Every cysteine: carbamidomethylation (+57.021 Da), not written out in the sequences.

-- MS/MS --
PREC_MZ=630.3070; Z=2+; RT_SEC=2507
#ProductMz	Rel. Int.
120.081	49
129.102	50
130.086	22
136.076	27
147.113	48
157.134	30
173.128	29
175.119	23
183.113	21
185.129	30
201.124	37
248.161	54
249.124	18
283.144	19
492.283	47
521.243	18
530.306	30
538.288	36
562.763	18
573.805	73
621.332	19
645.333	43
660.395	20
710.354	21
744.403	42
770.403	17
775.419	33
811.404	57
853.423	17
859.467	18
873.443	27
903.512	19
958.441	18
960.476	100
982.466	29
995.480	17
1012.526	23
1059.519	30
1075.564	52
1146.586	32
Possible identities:
1) VTTM[Oxidation]TSMPTFK | 0.99
Molecular formula: C54H90N12O18S2 | Precursor mass error: +4.5 ppm | Intensity explained: 32% | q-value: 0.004 | Order taken from the database: V1-T2, S6-M7, P8-F10
Explained peaks: 147.113 is y_1 | 492.283 is y_4 | 710.354 is y_6 | 811.404 is y_7 | 958.441 is y_8 | 201.124 is b_2 | 129.102 is y_1-H2O | 130.086 is y_1-NH3 | 521.243 is y_9-H2O++ | 183.113 is b_2-H2O | 173.128 is a_2 | 120.081 is immonium F

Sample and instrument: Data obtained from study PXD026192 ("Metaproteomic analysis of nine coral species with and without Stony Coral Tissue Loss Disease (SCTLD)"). Conditions of this sample: organism: Diploria labyrinthiformis; material: coral nubbin (tissue with skeleton). Protein digestion was performed with trypsin. Data acquired on Orbitrap Fusion Lumos.